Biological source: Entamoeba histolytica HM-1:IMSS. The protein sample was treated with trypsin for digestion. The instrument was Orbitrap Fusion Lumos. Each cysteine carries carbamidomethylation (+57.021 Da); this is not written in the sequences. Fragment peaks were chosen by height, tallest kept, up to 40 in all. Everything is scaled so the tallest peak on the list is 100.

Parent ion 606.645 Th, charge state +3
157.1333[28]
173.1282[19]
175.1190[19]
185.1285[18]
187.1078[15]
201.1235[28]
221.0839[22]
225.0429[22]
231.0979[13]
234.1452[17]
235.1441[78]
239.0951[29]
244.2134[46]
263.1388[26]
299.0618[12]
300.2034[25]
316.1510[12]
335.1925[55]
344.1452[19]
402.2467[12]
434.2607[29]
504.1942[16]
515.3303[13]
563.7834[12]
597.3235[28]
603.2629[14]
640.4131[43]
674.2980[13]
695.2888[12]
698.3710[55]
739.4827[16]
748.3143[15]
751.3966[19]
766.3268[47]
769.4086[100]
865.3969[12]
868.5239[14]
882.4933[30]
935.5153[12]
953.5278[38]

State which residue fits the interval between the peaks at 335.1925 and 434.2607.
The spacing of 99.0682 matches valine (V), whose residue mass is 99.0684.

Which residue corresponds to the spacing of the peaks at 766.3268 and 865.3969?
Subtraction gives 99.0701, which matches the residue mass of valine (V) (99.0684).

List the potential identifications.
YVSDTEAVAIATYVTSK - 99%

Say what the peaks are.
769.4086 = y7, 235.1441 = a2, 335.1925 = y3, 698.3710 = y6, 766.3268 = b7, 953.5278 = y9, 882.4933 = y8, 434.2607 = y4, 597.3235 = y5, 201.1235 = internal VT, 157.1333 = internal AI-CO, 263.1388 = b2, 751.3966 = y7-H2O, 173.1282 = internal VT-CO, 185.1285 = internal AI, 234.1452 = y2, 748.3143 = b7-H2O, 187.1078 = internal VS, 231.0979 = internal TE, 865.3969 = b8, 695.2888 = b6, 935.5153 = y9-H2O

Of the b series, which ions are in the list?
b2, b6, b7 and b8.

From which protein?
Phospholipase B-like (EHI_118820, C4LYN0), residues 33 to 49.

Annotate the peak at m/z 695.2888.
The peak at m/z 695.2888 is the ion b6, which here means the first 6 residues (YVSDTE), charge 1+.

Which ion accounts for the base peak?
For m/z 769.4086, the assignment is y7: the last 7 residues (ATYVTSK), charge 1+.